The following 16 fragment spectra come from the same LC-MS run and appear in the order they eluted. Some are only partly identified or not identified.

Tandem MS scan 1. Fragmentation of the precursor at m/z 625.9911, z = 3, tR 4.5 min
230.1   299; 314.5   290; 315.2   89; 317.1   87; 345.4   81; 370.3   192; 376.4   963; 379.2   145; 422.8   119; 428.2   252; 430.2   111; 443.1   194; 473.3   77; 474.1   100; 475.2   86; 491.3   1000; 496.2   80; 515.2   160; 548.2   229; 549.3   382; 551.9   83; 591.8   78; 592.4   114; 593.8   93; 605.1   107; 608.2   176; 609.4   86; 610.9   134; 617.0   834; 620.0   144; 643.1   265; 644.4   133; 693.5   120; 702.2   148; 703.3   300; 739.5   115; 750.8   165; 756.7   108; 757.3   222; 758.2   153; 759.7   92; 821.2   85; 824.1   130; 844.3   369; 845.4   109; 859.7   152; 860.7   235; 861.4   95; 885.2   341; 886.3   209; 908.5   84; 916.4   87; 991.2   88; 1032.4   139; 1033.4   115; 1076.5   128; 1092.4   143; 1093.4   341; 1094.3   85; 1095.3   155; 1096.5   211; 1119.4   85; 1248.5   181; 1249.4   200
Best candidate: [TMT6plex]-PTSQNQFSEHDK[TMT6plex]
Probability correct: 0.99
Monoisotopic mass: 1874.9528 Da
Matched intensity: 45%
Protein: Tight junction protein 1 (TJP1, Q07157)
Position in protein: 1310-1321
Species: Homo sapiens
Neutral mass: 1874.951 Da
Annotated peaks: 376.4 is y1; 379.2 is y4++ or b5++; 422.8 is y5++; 428.2 is b2; 443.1 is b6++; 473.3 is y2-H2O; 474.1 is y2-NH3; 491.3 is y2; 496.2 is y6++; 515.2 is b3; 617.0 is y8++; 620.0 is prec-H2O+++; 693.5 is b10++; 750.8 is b11++; 757.3 is y4 or b5; 844.3 is y5; 845.4 is y5 M+1; 1032.4 is b7; 1033.4 is b7 M+1; 1119.4 is y7 or b8; 1248.5 is b9

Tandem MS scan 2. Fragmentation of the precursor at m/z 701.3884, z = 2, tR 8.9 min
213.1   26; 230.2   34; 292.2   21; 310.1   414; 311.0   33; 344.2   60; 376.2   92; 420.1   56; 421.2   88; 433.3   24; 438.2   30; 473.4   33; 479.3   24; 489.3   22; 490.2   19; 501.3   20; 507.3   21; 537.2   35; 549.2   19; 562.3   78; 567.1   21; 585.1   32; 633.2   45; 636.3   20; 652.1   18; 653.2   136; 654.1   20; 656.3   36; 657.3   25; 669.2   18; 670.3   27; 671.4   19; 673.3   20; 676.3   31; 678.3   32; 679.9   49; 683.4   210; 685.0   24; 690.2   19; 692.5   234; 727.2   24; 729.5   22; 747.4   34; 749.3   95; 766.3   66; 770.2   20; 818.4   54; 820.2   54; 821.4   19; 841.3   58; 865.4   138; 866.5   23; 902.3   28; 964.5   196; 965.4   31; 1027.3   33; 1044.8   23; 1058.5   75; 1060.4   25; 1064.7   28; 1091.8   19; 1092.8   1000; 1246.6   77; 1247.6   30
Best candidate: [TMT6plex]-NPPDIVVQPGH
Probability correct: 0.99
Monoisotopic mass: 1400.7615 Da
Matched intensity: 42%
Protein: Myelin protein zero-like protein 1 (MPZL1, O95297)
Position in protein: 139-149
Species: Homo sapiens
Neutral mass: 1400.762 Da
Specificity: one end was not made by the enzyme
Annotated peaks: 213.1 is y2; 292.2 is y3-H2O; 310.1 is y3; 344.2 is b1; 420.1 is y4-H2O; 421.2 is y4-NH3; 438.2 is y4; 537.2 is y5; 653.2 is b4; 654.1 is b4 M+1; 692.5 is prec-H2O++; 749.3 is y7; 766.3 is b5; 865.4 is b6; 866.5 is b6 M+1; 964.5 is b7; 965.4 is b7 M+1; 1058.5 is y10; 1246.6 is b10; 1247.6 is b10 M+1

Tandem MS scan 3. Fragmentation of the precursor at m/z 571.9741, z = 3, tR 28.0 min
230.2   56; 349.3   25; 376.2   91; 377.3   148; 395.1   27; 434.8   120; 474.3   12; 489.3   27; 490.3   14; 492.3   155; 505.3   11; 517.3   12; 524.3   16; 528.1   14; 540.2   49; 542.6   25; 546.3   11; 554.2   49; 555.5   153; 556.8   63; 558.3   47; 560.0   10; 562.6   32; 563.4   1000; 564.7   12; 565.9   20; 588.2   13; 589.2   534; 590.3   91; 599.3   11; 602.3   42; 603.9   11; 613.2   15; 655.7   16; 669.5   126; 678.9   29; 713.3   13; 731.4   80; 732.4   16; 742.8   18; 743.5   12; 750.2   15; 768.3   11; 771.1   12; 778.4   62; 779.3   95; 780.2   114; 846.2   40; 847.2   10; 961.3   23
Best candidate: [TMT6plex]-FPDAGEDELLK[TMT6plex], carrying a sodium ion in place of a proton (+21.982 Da) at an undetermined site
Probability correct: 0.90
Protein: Ras GTPase-activating-like protein IQGAP1 (IQGAP1, P46940)
Position in protein: 1175-1185
Species: Homo sapiens
Neutral mass: 1712.900 Da
Annotated peaks: 349.3 is a1; 376.2 is y1; 377.3 is b1; 434.8 is b6++; 489.3 is y2; 492.3 is b7++; 554.2 is y8-H2O++; 556.8 is b8++; 563.4 is y8++; 565.9 is prec-H2O+++; 589.2 is b3; 590.3 is b3 M+1; 602.3 is y3; 669.5 is y10++; 731.4 is y4; 732.4 is y4 M+1

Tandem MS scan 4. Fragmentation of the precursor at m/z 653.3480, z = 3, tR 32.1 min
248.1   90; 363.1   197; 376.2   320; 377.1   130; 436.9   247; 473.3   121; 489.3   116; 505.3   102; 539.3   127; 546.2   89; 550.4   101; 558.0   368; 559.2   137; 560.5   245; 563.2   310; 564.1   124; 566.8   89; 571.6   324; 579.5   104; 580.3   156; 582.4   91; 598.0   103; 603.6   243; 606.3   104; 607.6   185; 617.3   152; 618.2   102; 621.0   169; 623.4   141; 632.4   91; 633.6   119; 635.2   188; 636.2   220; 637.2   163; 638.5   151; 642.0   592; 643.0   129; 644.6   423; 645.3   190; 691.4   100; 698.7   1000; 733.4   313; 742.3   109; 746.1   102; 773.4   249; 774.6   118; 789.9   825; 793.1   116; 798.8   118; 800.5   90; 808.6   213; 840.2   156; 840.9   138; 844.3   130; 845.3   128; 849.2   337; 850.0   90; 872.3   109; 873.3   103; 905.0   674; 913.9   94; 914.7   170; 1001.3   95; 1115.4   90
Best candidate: [TMT6plex]-VELSDVQNPAISITEN
Probability correct: 0.90
Monoisotopic mass: 1957.0207 Da
Matched intensity: 29%
Protein: Very-long-chain (3R)-3-hydroxyacyl-CoA dehydratase 3 (HACD3, Q9P035)
Position in protein: 23-38
Species: Homo sapiens
Neutral mass: 1957.022 Da
Specificity: one end was not made by the enzyme
Annotated peaks: 363.1 is y3; 546.2 is y5-NH3; 558.0 is b8++; 563.2 is y5; 564.1 is y5 M+1; 606.3 is b9++; 642.0 is b10++; 698.7 is b11++; 773.4 is b5; 774.6 is b5 M+1; 844.3 is y8; 849.2 is b14++; 872.3 is b6

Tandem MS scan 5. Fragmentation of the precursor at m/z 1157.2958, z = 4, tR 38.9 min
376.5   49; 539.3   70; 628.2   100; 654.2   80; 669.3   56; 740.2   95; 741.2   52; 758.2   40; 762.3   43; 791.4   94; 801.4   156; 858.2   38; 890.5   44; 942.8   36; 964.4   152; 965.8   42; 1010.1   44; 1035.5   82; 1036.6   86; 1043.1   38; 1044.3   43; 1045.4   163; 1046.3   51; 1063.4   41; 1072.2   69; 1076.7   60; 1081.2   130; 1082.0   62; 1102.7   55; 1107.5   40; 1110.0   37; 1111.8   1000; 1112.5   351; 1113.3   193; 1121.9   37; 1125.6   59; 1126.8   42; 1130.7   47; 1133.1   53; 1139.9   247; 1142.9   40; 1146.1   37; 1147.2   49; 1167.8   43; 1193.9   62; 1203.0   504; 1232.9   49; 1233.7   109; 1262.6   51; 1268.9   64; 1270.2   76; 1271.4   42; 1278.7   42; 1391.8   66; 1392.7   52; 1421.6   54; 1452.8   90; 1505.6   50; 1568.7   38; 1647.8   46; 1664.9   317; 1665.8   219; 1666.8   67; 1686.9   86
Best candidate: [TMT6plex]-YQQLQNEEESGEPEQAAGDAPPPYSSISAESAAYFDYK[TMT6plex] isolated at M+1
Probability correct: 0.98
Monoisotopic mass: 4624.1447 Da
Matched intensity: 49%
Protein: NEDD4 family-interacting protein 1 (NDFIP1, Q9BT67)
Position in protein: 19-56
Species: Homo sapiens
Neutral mass: 4625.154 Da (M+1 peak)
Annotated peaks: 539.3 is y2; 654.2 is y3; 762.3 is b4; 801.4 is y4; 890.5 is b5; 964.4 is y5; 1035.5 is y6; 1045.4 is b16++; 1081.2 is b17++; 1111.8 is y18++; 1147.2 is y19++; 1203.0 is b20++; 1262.6 is b8; 1268.9 is y22++; 1647.8 is b12-NH3; 1664.9 is b12; 1665.8 is b12 M+1

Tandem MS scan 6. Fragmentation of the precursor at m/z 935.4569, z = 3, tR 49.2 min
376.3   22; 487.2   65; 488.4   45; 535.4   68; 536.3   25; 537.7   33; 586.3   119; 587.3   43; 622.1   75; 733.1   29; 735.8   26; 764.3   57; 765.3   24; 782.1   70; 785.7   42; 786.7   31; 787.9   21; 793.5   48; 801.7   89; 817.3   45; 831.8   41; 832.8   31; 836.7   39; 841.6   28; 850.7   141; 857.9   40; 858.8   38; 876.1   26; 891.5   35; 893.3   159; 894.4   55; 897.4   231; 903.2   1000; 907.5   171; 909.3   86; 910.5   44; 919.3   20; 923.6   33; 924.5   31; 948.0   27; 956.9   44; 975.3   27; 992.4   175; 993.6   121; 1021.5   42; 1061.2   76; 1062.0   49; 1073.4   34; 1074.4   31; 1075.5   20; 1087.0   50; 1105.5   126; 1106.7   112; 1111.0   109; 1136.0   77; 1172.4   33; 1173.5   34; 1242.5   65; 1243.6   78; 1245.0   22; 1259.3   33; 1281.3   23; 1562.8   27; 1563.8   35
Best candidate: [TMT6plex]-TSS[Phospho]VPEYVYNLHLVENDFVGGR
Probability correct: 0.55
Alternatives: [TMT6plex]-TS[Phospho]SVPEYVYNLHLVENDFVGGR (confidence 0.30); [TMT6plex]-T[Phospho]SSVPEYVYNLHLVENDFVGGR (confidence 0.15)
Protein: Plakophilin-2 (PKP2, Q99959)
Position in protein: 80-101
Species: Homo sapiens
Neutral mass: 2803.349 Da
Annotated peaks for the leading candidate: 487.2 is b3-H3PO4; 535.4 is y5; 536.3 is y5 M+1; 586.3 is b4-H3PO4; 587.3 is b4-H3PO4 M+1; 764.3 is y7; 765.3 is y7 M+1; 801.7 is b12-H3PO4++; 850.7 is b12++; 893.3 is y8; 894.4 is y8 M+1; 903.2 is prec-H3PO4+++; 992.4 is y9; 1061.2 is y18++; 1073.4 is b7; 1087.0 is b17-H3PO4++; 1105.5 is y10; 1111.0 is y19++; 1172.4 is b8; 1242.5 is y11; 1562.8 is b11

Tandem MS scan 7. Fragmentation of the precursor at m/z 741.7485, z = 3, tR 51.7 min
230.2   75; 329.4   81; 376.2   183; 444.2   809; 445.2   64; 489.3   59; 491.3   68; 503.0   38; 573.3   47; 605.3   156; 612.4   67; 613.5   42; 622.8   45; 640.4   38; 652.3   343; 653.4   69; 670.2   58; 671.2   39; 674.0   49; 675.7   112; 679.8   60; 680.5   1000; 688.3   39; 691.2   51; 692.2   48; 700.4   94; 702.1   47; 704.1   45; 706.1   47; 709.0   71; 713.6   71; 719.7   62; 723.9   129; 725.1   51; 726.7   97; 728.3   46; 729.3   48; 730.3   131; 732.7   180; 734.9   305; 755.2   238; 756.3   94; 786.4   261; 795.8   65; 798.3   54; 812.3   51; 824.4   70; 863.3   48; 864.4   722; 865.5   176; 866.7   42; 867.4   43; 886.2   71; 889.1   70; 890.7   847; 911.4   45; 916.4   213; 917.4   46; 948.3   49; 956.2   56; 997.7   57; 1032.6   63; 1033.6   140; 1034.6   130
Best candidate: [TMT6plex]-VDPVDGVVLVDPDYLK[TMT6plex] plus a sodium ion in place of a proton (+21.982 Da), site not determined
Probability correct: 0.90
Protein: Beta-arrestin-2 (ARRB2, P32121)
Position in protein: 35-50
Species: Homo sapiens
Neutral mass: 2222.224 Da
Annotated peaks: 376.2 is y1; 444.2 is b2; 445.2 is b2 M+1; 489.3 is y2; 640.4 is b4; 652.3 is y3; 653.4 is y3 M+1; 680.5 is b11++; 734.9 is y11++; 755.2 is b5; 756.3 is b5 M+1; 786.4 is b13++; 812.3 is b6; 864.4 is y5; 865.5 is y5 M+1; 890.7 is y14++; 911.4 is b7

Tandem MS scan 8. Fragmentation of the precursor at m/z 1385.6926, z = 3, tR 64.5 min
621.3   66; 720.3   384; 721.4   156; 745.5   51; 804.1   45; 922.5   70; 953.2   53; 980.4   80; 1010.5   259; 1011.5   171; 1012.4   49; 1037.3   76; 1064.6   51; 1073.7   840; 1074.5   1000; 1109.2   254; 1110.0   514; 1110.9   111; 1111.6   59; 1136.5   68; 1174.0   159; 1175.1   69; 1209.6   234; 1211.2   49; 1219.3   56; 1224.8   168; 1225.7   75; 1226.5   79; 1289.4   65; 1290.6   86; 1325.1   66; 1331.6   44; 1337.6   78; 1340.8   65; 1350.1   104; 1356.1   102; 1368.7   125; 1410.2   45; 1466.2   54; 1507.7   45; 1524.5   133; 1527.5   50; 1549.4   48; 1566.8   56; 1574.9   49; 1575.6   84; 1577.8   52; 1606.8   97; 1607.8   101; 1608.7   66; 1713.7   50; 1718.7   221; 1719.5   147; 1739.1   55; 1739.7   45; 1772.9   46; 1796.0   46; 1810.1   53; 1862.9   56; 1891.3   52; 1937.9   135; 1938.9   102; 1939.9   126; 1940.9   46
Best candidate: [TMT6plex]-NYNVPYEPDSVVMAEAPPGVETDLIDVGFTDDVK[TMT6plex] isolated at M+1
Probability correct: 0.90
Monoisotopic mass: 4153.0495 Da
Matched intensity: 44%
Protein: IST1 homolog (IST1, P53990)
Position in protein: 172-205
Species: Homo sapiens
Neutral mass: 4154.056 Da (M+1 peak)
Annotated peaks: 621.3 is b3; 720.3 is b4; 721.4 is b4 M+1; 980.4 is b6; 1010.5 is y7; 1011.5 is y7 M+1; 1064.6 is y18-H2O++; 1073.7 is y18++; 1109.2 is y19++; 1174.0 is y20++; 1209.6 is y21++; 1224.8 is y9; 1225.7 is y9 M+1; 1337.6 is y10; 1507.7 is b11; 1606.8 is b12; 1607.8 is b12 M+1; 1796.0 is y14; 1937.9 is b15; 1938.9 is b15 M+1

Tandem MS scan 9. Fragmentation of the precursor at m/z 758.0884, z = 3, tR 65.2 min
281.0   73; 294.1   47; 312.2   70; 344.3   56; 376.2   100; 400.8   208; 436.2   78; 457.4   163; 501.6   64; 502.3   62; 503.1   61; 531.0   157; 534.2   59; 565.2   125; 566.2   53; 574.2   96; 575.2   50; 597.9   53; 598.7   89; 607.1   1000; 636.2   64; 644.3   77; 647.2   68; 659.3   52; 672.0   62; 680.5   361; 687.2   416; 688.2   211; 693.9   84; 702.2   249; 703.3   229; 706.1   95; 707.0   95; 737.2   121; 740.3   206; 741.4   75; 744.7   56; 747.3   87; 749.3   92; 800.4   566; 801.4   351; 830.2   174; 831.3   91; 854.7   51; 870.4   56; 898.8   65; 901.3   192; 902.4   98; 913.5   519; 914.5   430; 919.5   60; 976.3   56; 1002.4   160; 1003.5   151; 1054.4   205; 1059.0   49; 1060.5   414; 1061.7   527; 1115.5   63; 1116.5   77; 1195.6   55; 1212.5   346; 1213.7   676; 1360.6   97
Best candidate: [TMT6plex]-C[Carbamidomethyl]ALLLLFPLTAQHENFR
Probability correct: 0.99
Monoisotopic mass: 2271.2401 Da
Matched intensity: 56%
Protein: Ubiquitin carboxyl-terminal hydrolase isozyme L1 (UCHL1, P09936)
Position in protein: 47-63
Species: Homo sapiens
Neutral mass: 2271.243 Da
Specificity: one end was not made by the enzyme
Annotated peaks: 400.8 is b5++; 436.2 is y3; 501.6 is y8++; 565.2 is y4; 566.2 is y4 M+1; 574.2 is b3; 597.9 is y10-H2O++; 607.1 is y10++; 659.3 is a4; 680.5 is y11++; 687.2 is b4; 688.2 is b4 M+1; 702.2 is y5; 737.2 is y12++; 800.4 is b5; 801.4 is b5 M+1; 830.2 is y6; 831.3 is y6 M+1; 901.3 is y7; 902.4 is y7 M+1; 913.5 is b6; 1002.4 is y8; 1060.5 is b7; 1115.5 is y9; 1212.5 is y10

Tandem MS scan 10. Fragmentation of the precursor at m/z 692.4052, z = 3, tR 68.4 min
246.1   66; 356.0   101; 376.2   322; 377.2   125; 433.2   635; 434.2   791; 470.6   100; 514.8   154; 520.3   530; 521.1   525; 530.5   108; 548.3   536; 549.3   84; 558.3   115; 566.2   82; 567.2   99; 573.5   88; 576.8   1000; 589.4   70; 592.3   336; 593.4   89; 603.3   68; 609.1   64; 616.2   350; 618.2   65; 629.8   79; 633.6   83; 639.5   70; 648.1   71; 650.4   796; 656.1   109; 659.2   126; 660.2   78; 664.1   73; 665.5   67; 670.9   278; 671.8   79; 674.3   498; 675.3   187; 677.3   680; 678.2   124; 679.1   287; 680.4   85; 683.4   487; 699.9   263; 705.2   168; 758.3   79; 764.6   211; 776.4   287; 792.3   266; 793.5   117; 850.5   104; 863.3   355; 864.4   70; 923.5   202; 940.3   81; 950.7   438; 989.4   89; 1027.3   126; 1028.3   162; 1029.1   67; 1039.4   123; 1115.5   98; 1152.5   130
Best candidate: [TMT6plex]-C[Carbamidomethyl]LIPLNVLFVEDGK[TMT6plex]
Probability correct: 0.99
Monoisotopic mass: 2074.1902 Da
Matched intensity: 46%
Protein: AP-2 complex subunit beta (AP2B1, P63010)
Position in protein: 818-831
Species: Homo sapiens
Neutral mass: 2074.194 Da
Specificity: one end was not made by the enzyme
Annotated peaks: 376.2 is y1; 433.2 is y2; 520.3 is b7++; 548.3 is y3; 549.3 is y3 M+1; 576.8 is b8++; 616.2 is b3; 650.4 is b9++; 659.2 is y4-H2O; 677.3 is y4; 678.2 is y4 M+1; 699.9 is b10++; 758.3 is y5-H2O; 764.6 is b11++; 776.4 is y5; 850.5 is b13++; 923.5 is y6; 940.3 is b6; 1152.5 is b8

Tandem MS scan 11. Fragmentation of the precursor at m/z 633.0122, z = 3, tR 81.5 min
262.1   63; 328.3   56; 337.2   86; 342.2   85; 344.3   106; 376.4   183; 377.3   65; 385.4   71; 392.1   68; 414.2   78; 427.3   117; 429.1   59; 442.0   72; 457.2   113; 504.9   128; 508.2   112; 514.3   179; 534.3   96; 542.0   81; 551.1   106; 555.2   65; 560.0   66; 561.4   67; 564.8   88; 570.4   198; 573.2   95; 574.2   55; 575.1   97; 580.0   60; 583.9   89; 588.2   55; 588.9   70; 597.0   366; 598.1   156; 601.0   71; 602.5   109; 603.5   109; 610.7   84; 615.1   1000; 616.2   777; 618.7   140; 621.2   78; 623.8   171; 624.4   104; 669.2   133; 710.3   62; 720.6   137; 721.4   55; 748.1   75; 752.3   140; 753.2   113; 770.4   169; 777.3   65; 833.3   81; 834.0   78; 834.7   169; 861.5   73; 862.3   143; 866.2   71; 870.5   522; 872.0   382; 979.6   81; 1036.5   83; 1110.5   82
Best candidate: [TMT6plex]-NLLVTMLIDQLC[Carbamidomethyl]GR, carrying a sodium ion in place of a proton (+21.982 Da) at an undetermined site
Probability correct: 0.90
Protein: Acetyl-CoA carboxylase 1 (ACACA, Q13085)
Position in protein: 1038-1051
Species: Homo sapiens
Neutral mass: 1896.015 Da
Annotated peaks: 344.3 is b1; 392.1 is y3; 429.1 is a2; 457.2 is b2; 508.2 is b7++; 570.4 is b3; 615.1 is y10++ or y5-H2O; 623.8 is b9-H2O++; 669.2 is b4; 720.6 is y12++; 752.3 is b5-H2O or y6-H2O; 770.4 is b5 or y6; 777.3 is y13++; 833.3 is b12++; 862.3 is b13++

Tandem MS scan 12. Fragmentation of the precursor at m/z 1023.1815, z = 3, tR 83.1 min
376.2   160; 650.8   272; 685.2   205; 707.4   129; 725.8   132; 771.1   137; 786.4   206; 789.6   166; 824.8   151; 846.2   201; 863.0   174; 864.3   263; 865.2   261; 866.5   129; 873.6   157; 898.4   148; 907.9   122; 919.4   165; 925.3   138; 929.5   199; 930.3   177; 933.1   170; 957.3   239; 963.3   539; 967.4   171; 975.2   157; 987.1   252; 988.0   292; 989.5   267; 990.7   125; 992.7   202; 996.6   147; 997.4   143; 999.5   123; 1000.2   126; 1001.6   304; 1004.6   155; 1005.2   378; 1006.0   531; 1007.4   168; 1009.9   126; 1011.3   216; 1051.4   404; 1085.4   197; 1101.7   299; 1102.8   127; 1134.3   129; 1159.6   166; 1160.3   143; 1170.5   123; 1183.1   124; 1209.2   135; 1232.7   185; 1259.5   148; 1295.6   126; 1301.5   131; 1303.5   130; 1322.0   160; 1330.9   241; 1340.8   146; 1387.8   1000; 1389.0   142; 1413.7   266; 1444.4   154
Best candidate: [TMT6plex]-VINVDDDGNELGSGIMELTDTELILY
Probability correct: 0.80
Neutral mass: 3066.523 Da
Annotated peaks: 866.5 is y7; 967.4 is y8; 1051.4 is b18++; 1101.7 is b19++; 1330.9 is b23++; 1340.8 is y11; 1413.7 is b11

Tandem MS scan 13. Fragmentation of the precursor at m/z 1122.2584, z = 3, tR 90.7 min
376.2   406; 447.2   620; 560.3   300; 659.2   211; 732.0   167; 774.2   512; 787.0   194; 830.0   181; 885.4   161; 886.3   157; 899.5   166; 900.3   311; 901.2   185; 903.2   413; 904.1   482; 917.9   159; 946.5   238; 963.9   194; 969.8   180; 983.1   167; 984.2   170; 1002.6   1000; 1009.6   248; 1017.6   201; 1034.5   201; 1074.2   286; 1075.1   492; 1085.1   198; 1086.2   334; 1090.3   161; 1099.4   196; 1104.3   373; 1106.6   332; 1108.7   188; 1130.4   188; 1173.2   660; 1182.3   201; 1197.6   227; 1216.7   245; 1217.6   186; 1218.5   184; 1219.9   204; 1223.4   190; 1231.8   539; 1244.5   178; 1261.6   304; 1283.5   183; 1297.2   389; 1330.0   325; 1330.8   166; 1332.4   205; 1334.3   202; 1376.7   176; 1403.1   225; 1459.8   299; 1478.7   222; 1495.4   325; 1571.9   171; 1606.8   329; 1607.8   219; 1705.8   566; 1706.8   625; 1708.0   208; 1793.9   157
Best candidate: [TMT6plex]-EDIAEITEMDTEVSNQITLVEDVLAK[TMT6plex] isolated at M+1
Probability correct: 0.80
Alternatives: [TMT6plex]-EDIAEITEMDTEVSN[Deamidated]QITLVEDVLAK[TMT6plex] (confidence 0.15)
Protein: Supervillin (SVIL, O95425)
Position in protein: 2126-2151
Species: Homo sapiens
Neutral mass: 3363.753 Da (M+1 peak)
Annotated peaks for the leading candidate: 376.2 is y1; 447.2 is y2; 560.3 is y3; 659.2 is y4; 774.2 is y5; 830.0 is y13++; 885.4 is y6-H2O; 900.3 is b6; 901.2 is b6 M+1; 903.2 is y6; 1002.6 is y7; 1108.7 is y18-H2O++; 1130.4 is b8; 1182.3 is y19++; 1216.7 is y9; 1217.6 is y9 M+1; 1261.6 is b9; 1330.0 is y10; 1330.8 is y10 M+1; 1376.7 is b10; 1403.1 is b23++; 1571.9 is y12; 1606.8 is b12; 1607.8 is b12 M+1; 1705.8 is b13; 1706.8 is b13 M+1

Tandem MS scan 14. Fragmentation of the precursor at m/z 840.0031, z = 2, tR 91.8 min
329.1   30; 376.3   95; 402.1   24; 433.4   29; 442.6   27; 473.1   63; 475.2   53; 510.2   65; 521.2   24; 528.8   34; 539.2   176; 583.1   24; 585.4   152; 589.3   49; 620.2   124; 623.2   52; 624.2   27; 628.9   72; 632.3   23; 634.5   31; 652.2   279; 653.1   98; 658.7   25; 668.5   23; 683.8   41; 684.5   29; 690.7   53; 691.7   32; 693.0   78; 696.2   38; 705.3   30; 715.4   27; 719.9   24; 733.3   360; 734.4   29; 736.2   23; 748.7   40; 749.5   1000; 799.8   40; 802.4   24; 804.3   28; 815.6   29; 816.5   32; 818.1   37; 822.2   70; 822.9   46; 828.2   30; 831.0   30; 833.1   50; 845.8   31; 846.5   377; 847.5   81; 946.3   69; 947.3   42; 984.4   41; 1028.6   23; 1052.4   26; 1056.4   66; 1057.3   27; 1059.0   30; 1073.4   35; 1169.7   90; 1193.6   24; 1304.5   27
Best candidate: [TMT6plex]-TAAFLLPILSQIY
Probability correct: 0.99
Monoisotopic mass: 1677.9908 Da
Matched intensity: 33%
Neutral mass: 1677.992 Da
Specificity: one end was not made by the enzyme
Annotated peaks: 402.1 is b2; 473.1 is b3; 510.2 is y4; 620.2 is b4; 623.2 is y5; 624.2 is y5 M+1; 705.3 is a5; 715.4 is b5-H2O; 733.3 is b5; 734.4 is b5 M+1; 736.2 is y6; 846.5 is b6; 847.5 is b6 M+1; 946.3 is y8; 947.3 is y8 M+1; 1028.6 is a8; 1056.4 is b8; 1057.3 is b8 M+1; 1169.7 is b9

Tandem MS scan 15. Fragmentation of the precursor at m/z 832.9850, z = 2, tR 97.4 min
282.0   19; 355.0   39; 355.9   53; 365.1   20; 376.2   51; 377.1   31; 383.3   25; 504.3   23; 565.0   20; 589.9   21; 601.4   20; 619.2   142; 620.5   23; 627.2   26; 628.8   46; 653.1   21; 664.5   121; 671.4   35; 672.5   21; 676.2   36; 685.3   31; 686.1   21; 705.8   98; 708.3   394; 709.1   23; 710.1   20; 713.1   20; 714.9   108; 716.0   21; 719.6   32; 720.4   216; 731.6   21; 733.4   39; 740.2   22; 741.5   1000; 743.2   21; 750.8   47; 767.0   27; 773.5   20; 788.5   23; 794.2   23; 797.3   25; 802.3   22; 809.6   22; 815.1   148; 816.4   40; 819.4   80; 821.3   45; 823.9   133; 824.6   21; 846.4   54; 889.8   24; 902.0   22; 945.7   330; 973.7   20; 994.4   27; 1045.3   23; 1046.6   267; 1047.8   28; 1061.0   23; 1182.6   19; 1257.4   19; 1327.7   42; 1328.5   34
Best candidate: [TMT6plex]-FLWGIVTPLATAF
Probability correct: 0.99
Monoisotopic mass: 1663.9541 Da
Matched intensity: 31%
Protein: Neutral amino acid transporter B(0) (SLC1A5, Q15758)
Position in protein: 336-348
Species: Homo sapiens
Neutral mass: 1663.955 Da
Specificity: one end was not made by the enzyme
Annotated peaks: 504.3 is y5-H2O; 601.4 is y6-H2O; 619.2 is y6; 720.4 is y7; 733.4 is b4; 819.4 is y8; 823.9 is prec-H2O++; 846.4 is b5; 945.7 is b6; 1046.6 is b7; 1327.7 is b10; 1328.5 is b10 M+1

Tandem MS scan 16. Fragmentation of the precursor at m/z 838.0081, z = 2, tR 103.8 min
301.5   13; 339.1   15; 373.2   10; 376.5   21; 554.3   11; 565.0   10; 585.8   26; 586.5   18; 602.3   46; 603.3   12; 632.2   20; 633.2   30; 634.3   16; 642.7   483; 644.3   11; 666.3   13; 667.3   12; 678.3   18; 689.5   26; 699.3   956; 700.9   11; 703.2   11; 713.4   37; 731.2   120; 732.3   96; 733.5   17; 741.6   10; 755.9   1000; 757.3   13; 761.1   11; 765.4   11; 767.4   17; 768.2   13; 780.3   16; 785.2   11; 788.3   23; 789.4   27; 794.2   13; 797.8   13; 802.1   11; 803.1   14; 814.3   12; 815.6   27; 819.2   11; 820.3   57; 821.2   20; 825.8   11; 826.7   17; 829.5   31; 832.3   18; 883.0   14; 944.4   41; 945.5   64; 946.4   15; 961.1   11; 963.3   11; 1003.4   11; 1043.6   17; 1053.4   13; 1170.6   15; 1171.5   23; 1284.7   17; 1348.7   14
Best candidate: [TMT6plex]-GMTLVTPLQLLLF
Probability correct: 0.85
Monoisotopic mass: 1673.9993 Da
Matched intensity: 7%
Protein: ATP-dependent RNA helicase A (DHX9, Q08211)
Position in protein: 1058-1070
Species: Homo sapiens
Neutral mass: 1674.002 Da
Specificity: one end was not made by the enzyme
Annotated peaks: 632.2 is b4; 633.2 is y5; 634.3 is y5 M+1; 713.4 is b5-H2O; 731.2 is b5; 944.4 is y8

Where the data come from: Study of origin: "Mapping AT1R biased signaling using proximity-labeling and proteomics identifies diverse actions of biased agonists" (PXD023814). Species: Homo sapiens. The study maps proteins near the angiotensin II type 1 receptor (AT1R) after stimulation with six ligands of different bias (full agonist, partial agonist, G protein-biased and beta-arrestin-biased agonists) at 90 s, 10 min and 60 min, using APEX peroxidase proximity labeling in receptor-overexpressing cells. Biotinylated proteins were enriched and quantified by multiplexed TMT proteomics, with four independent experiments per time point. Sample conditions: material: cells (streptavidin-enriched proximity-labeled proteins); genotype: doxycycline-inducible AT1R-APEX overexpression; extract: biotin-streptavidin enrichment; method: TMT multiplexed labeling, Orbitrap. The peptides result from digestion with trypsin. Fragmentation: CID. Expect fragment mass errors of up to 0.5 m/z.